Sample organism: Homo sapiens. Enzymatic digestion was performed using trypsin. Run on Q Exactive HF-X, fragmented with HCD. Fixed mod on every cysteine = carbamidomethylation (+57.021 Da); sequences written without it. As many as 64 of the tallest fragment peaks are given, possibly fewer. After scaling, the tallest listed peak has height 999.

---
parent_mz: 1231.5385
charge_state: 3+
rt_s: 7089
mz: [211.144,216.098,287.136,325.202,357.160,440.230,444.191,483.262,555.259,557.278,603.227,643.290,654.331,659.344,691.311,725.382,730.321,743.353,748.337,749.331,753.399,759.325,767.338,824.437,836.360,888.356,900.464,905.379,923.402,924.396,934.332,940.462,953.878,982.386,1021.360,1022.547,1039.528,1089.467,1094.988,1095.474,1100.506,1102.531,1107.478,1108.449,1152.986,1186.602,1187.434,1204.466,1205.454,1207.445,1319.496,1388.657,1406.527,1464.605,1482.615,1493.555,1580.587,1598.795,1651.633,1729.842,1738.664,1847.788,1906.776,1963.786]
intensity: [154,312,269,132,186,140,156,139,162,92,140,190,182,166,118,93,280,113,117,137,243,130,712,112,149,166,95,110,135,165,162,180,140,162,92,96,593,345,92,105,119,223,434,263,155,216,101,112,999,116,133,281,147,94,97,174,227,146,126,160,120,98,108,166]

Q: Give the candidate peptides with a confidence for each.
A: SQAPVCSPLVFSDPLMGPASASSSNPSSS(+79.97)PDDDSSK(+4.03) (prob. 99%)

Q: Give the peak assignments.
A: 325.20 y3; 440.23 y4; 555.26 y5; 767.34 y7; 934.33 y8; 1021.36 y9; 1205.45 y11; 603.23 y11^2; 1319.50 y12; 1406.53 y13; 1493.56 y14; 1580.59 y15; 1651.63 y16; 1738.66 y17; 1906.78 y19; 953.88 y19^2; 1963.79 y20; 982.39 y20^2; 1152.99 y23^2; 216.10 b2; 287.14 b3; 483.26 b5; 643.29 b6; 730.32 b7; 940.46 b9; 1039.53 b10; 1186.60 b11; 1388.66 b13; 1598.80 b15; 1729.84 b16; 749.33 y7-H2O; 836.36 y8-H3PO4; 923.40 y9-H3PO4; 1107.48 y11-H3PO4; 1187.43 y11-H2O; 1482.62 y15-H3PO4; 211.14 internal-PL; 357.16 internal-PVC; 444.19 internal-PVCS; 654.33 internal-PVCSPL; 659.34 internal-PLVFSD

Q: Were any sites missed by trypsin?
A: No missed sites.